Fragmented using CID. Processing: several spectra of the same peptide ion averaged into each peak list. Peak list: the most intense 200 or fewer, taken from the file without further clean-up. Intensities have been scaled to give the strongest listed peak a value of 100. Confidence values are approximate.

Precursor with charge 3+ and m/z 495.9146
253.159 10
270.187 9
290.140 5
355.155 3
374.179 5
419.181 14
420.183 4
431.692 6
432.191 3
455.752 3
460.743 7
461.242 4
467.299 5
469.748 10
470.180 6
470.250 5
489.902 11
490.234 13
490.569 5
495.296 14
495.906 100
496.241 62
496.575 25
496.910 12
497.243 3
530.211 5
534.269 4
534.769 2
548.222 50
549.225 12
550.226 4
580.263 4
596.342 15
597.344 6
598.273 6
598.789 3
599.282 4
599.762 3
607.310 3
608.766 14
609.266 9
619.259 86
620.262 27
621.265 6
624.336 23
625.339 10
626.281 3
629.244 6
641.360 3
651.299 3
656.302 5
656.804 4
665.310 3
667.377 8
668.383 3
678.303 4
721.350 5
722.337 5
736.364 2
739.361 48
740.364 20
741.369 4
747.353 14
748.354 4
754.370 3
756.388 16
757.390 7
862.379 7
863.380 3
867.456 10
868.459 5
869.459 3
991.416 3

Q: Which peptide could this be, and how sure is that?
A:
  LRPQEDKAEEDR - 99%

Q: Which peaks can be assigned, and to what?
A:
- y2, 290.140
- y3, 419.181
- y4, 548.222
- y5, 619.259
- y6, 747.353
- y6²⁺, 374.179
- y7, 862.379
- y7²⁺, 431.692
- y8, 991.416
- y10²⁺, 608.766
- b2, 270.187
- b5, 624.336
- b6, 739.361
- b7, 867.456
- b8²⁺, 469.748
- b9²⁺, 534.269
- b10²⁺, 598.789
- b11²⁺, 656.302
- y4-H2O, 530.211
- y10-H2O²⁺, 599.762
- y11-NH3²⁺, 678.303
- b2-NH3, 253.159
- b5-NH3, 607.310
- b6-H2O, 721.350
- b6-NH3, 722.337
- b8-H2O²⁺, 460.743
- a5, 596.342
- prec-H2O³⁺, 489.902
- prec-NH3³⁺, 490.234
- prec³⁺, 495.906
- int PQE, 355.155
- int PQED, 470.180
- int PQEDK, 598.273
- y3+i, 420.183
- y7²⁺+i, 432.191
- b8-H2O²⁺+i, 461.242
- b8²⁺+i, 470.250
- prec-NH3³⁺+i, 490.569
- prec³⁺+i, 496.241
- prec³⁺+2i, 496.575
- prec³⁺+3i, 496.910
- b9²⁺+i, 534.769
- y4+i, 549.225
- y4+2i, 550.226
- a5+i, 597.344
- b10²⁺+i, 599.282
- y10²⁺+i, 609.266
- y5+i, 620.262
- y5+2i, 621.265
- b5+i, 625.339
- b11²⁺+i, 656.804
- b6+i, 740.364
- b6+2i, 741.369
- y6+i, 748.354
- y7+i, 863.380
- b7+i, 868.459
- b7+2i, 869.459

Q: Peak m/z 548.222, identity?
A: The annotation at m/z 548.222 is y4, which stands for the last 4 residues (EEDR), charge 1+.

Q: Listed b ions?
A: b2, b5, b6, b7, b8, b9, b10 and b11.